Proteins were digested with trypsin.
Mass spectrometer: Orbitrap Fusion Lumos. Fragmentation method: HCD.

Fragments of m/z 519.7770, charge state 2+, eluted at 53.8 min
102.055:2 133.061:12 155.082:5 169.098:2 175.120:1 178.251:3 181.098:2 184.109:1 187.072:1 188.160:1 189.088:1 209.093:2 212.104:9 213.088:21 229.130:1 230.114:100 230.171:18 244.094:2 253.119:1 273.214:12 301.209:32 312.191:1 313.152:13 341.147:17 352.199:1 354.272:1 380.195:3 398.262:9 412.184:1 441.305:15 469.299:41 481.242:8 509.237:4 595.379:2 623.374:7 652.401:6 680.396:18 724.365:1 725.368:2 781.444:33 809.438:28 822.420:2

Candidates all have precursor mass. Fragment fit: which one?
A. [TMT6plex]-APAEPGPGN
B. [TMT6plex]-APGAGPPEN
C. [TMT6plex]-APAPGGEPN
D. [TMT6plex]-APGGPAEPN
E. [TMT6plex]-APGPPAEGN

Option: C; peptide: [TMT6plex]-APAPGGEPN.

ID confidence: confident, 99%
Marked peaks:
133.061: y1
230.114: y2
301.209: b1
398.262: b2
469.299: b3
623.374: b5
680.396: b6
809.438: b7
212.104: y2-H2O
213.088: y2-NH3
341.147: y3-H2O
273.214: a1
441.305: a3
595.379: a5
652.401: a6
781.444: a7
155.082: int. PG
169.098: int. PA
187.072: int. GE
244.094: int. GGE
380.195: int. PAPGG
509.237: int. PAPGGE
102.055: Imm-E
230.171: intact tag